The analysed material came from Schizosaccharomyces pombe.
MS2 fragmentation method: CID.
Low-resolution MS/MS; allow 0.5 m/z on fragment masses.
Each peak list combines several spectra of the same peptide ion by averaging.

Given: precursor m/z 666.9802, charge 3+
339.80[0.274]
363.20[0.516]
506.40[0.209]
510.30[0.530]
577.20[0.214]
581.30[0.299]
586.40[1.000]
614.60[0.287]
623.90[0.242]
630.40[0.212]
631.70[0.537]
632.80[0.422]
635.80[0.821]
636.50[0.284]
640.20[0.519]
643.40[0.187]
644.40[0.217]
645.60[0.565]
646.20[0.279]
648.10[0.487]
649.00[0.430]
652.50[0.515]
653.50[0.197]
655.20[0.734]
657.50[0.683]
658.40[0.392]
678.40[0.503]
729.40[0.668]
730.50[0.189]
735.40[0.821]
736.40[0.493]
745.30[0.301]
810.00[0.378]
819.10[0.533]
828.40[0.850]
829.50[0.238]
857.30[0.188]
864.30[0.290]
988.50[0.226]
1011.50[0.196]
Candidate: KGDDLTVVC(cam)M(ox)EGPAFSTR
Probability correct: 99%
PTMs: carbamidomethylation on C9 and oxidation on M10
Chemical formula: C83H135N23O30S2
Theoretical neutral mass: 1997.9187 Da
Matched intensity: 56%
Species: Schizosaccharomyces pombe
Stretches of unproven order: K1-T6, S16-R18
Peaks accounted for:
339.80: y6(2+)
363.20: y3
506.40: y9(2+)
510.30: y4
581.30: y5
586.40: y10(2+)
623.90: b11-H2O(2+)
630.40: b6
635.80: y11(2+)
678.40: y6
729.40: b7
730.50: b7 isotope
735.40: y7
736.40: y7 isotope
745.30: b14(2+)
819.10: b15(2+)
828.40: b8
829.50: b8 isotope
864.30: y8
988.50: b9
1011.50: y9